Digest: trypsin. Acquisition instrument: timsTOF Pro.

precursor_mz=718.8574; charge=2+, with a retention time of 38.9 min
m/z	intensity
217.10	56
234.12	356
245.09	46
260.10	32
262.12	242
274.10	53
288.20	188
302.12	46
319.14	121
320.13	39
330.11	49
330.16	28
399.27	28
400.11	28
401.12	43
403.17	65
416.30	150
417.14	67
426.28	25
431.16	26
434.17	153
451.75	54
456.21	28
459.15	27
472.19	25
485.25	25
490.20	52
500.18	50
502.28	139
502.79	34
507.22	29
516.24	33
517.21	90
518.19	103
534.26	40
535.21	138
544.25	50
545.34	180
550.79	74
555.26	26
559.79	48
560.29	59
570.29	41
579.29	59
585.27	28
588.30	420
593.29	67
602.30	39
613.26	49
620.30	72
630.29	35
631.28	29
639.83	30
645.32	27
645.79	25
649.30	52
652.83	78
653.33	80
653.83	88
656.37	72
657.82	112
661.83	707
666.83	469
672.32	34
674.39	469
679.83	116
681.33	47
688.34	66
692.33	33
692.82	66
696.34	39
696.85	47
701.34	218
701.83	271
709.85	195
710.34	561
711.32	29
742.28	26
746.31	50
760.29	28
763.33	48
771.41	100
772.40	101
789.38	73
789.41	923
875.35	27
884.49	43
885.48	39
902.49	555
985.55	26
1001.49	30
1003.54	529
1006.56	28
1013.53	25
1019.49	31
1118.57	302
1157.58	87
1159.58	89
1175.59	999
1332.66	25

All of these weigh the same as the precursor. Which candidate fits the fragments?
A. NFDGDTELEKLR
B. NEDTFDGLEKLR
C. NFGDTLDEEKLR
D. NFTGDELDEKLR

Answer: C

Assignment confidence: secure
Annotated peaks: 1175.59 -> y10, 789.41 -> y6, 661.83 -> y11++, 710.34 -> p-NH3++, 902.49 -> y7, 1003.54 -> y8, 674.39 -> y5, 588.30 -> y10++, 234.12 -> a2, 1118.57 -> y9, 262.12 -> b2, 709.85 -> p-H2O++, 288.20 -> y2, 545.34 -> y4, 434.17 -> b4, 416.30 -> y3, 502.28 -> y8++, 535.21 -> b5, 319.14 -> b3, 518.19 -> b5-NH3, 771.41 -> y6-H2O, 517.21 -> b5-H2O, 653.83 -> y11-H2O++ M+2, 1157.58 -> y10-H2O, 653.33 -> y11-H2O++ M+1, 652.83 -> y11-H2O++, 550.79 -> y9-H2O++, 656.37 -> y5-H2O, 417.14 -> b4-NH3, 579.29 -> y10-H2O++, 560.29 -> y9++ M+1, 451.75 -> y7++, 274.10 -> GDT internal, 559.79 -> y9++, 763.33 -> b7, 245.09 -> b2-NH3, 302.12 -> b3-NH3, 884.49 -> y7-H2O, 320.13 -> FGD internal, 630.29 -> b6-H2O, 507.22 -> a5, 330.16 -> DTL internal, 399.27 -> y3-NH3, 875.35 -> b8-NH3